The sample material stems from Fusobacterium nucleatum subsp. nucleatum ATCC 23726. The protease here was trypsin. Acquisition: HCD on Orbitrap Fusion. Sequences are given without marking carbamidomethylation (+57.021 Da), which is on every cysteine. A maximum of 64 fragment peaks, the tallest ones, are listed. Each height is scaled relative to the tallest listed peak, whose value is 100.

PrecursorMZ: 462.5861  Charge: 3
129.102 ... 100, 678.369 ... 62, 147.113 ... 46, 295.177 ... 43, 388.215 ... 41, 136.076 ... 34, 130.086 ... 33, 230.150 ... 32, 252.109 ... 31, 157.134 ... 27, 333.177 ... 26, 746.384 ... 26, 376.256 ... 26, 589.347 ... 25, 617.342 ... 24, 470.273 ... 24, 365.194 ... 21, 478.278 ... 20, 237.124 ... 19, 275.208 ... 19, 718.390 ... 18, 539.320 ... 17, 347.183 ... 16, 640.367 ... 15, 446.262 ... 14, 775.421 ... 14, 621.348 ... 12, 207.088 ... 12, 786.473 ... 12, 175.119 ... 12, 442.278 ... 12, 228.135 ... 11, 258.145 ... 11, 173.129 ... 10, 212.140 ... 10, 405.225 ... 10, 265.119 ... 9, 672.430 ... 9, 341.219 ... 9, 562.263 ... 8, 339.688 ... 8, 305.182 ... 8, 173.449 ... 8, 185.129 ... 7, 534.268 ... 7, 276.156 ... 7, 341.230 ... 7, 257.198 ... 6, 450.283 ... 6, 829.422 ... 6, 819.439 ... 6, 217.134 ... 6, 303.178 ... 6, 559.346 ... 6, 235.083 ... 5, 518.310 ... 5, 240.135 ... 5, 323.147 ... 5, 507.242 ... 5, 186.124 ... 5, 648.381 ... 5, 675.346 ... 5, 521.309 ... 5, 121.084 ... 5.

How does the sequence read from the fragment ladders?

Given a precursor m/z of 462.5861 and a charge of 3+, the neutral mass equals 1384.736 Da.

y series, read from the C-terminus, starting from water plus a proton (19.018):
y1 147.113: +128.095 = K
y2 275.208: +128.095 = K
y3 376.256: +101.048 = T
y4 539.320: +163.064 = Y
y5 640.367: +101.047 = T
Interval from the last y ion to the full peptide (MH+): 745.38 = a stretch of undetermined residues

From the N-terminus, the b series, with one proton (1.007) as its origin:
b2 185.129: +184.122 = a gap that may be A + L/I (this step gives no order)
b3 341.230: +156.101 = R
b4 470.273: +129.043 = E
b5 617.342: +147.069 = F
b6 746.384: +129.042 = E

So far the sequence reads [184.122]REFETYTKK, with masses in place of the unread parts.

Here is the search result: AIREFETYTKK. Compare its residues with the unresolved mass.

- AI: calculated 184.121, observed 184.122
Peptide mass: 1384.735 Da (calculated).

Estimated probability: 0.99
Fragment annotation: 129.102 -> y1-H2O | 147.113 -> y1 | 136.076 -> Imm-Y | 130.086 -> y1-NH3 | 157.134 -> a2 | 746.384 -> b6 | 376.256 -> y3 | 589.347 -> a5 | 617.342 -> b5 | 470.273 -> b4 | 275.208 -> y2 | 718.390 -> a6 | 539.320 -> y4 | 640.367 -> y5 | 442.278 -> a4 | 562.263 -> REFE internal | 185.129 -> b2 | 341.230 -> b3 | 257.198 -> y2-H2O | 829.422 -> b7-H2O | 521.309 -> y4-H2O
Probable co-eluting peptide: HNLLIGEK, 2+, precursor 462.27. Ions: 252.109 -> b2 | 276.156 -> y2 | 333.177 -> y3 | 365.194 -> b3 | 446.262 -> y4 | 478.278 -> b4 | 559.346 -> y5 | 648.381 -> b6 | 672.430 -> y6 | 786.473 -> y7